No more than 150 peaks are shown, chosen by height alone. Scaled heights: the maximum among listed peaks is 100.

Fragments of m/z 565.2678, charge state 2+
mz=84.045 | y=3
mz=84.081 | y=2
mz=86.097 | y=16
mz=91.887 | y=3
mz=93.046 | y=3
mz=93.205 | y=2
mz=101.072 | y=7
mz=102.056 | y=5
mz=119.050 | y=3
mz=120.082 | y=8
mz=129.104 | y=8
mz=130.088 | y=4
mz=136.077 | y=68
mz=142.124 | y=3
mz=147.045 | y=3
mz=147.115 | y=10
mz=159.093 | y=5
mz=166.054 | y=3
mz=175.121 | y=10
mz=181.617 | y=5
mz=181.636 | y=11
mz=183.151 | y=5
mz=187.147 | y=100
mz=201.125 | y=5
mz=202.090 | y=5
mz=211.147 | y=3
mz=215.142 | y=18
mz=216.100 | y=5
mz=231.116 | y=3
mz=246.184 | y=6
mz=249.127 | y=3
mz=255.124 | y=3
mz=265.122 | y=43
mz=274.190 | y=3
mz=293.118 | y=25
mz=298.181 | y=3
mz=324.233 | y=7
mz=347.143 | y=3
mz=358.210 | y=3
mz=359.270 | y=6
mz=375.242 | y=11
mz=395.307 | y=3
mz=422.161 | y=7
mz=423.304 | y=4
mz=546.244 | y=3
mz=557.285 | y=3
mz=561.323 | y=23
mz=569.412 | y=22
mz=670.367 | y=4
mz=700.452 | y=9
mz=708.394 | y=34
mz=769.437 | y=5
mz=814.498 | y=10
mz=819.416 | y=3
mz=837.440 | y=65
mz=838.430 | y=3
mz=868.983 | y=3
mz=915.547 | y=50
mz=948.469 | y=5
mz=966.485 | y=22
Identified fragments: y1 +R at 175.121 | y2 +V at 274.190 | y3 +T at 375.242 | y4 +W at 561.323 | y5 +F at 708.394 | y6 +E at 837.440 | y7 +E at 966.485 | b2 +YE at 293.118 | b3 +E at 422.161 | y3-NH3 at 358.210 | y7-H2O at 948.469 | a2 at 265.122 | internal-TV at 201.125 | immonium E-H2O at 84.045 | immonium E at 102.056 | immonium F at 120.082 | immonium Y at 136.077 | immonium W at 159.093
Candidate: YEEFWTVR
ID confidence: 99%
Modifications: none; Elemental formula: C54H72N12O15; Precursor error: -2.6 ppm; Share of listed intensity explained: 48%; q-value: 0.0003; Measured neutral mass: 1128.521 Da

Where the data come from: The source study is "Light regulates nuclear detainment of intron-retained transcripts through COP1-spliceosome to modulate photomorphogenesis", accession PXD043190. Source species: Arabidopsis thaliana. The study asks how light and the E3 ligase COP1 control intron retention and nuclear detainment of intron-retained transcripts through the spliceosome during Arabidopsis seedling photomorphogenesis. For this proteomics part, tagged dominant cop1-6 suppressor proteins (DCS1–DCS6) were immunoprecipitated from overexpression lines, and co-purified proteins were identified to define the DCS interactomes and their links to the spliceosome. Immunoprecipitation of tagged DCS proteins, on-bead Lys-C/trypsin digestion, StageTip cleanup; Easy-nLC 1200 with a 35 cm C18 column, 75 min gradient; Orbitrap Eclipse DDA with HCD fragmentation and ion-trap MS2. Conditions of this sample: genotype: DCS2 overexpression (YFP tag); treatment: immunoprecipitation bait DCS2 (YFP tag). The proteins had been digested by trypsin. Fragmentation was carried out by HCD.